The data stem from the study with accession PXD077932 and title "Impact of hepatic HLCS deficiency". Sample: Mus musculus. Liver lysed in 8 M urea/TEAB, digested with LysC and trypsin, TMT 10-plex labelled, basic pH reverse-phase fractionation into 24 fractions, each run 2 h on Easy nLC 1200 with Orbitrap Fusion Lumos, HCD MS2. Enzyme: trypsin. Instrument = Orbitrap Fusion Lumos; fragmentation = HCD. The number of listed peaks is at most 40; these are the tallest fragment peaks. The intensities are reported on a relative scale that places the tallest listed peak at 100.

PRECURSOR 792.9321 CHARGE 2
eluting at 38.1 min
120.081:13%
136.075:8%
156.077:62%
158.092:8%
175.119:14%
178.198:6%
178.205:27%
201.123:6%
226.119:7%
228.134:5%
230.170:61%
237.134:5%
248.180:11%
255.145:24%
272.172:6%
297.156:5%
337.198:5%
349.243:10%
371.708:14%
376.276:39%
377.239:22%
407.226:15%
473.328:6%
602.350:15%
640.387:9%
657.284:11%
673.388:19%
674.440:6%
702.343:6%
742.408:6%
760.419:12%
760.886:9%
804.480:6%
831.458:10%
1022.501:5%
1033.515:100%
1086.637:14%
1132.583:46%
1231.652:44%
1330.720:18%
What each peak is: y1 at 156.08, y2 at 255.15, b1 at 377.24, b3 at 602.35, b4 at 673.39, b5 at 760.42, b6 at 831.46, b8 at 1033.52, b9 at 1132.58, b10 at 1231.65, b11 at 1330.72, y2-H2O at 237.13, b5-H2O at 742.41, a1 at 349.24, internal PQ at 226.12, internal PQA at 297.16, F immonium at 120.08, intact tag at 230.17
Interpretation: (+229.16)-FPQASASDVVVVH
P(correct): 99%
PTMs: a TMT 6/10/11-plex tag on the N-terminus; Molecular formula: C69[13C]4H114N17[15N]O21; Theoretical neutral mass: 1583.8510 Da; Bonds covered: 10 of 12; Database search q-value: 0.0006; Measured neutral mass: 1583.850 Da; Specificity: one end was not made by the enzyme; Order not fixed by the main ion series: P2-Q3, S7-D8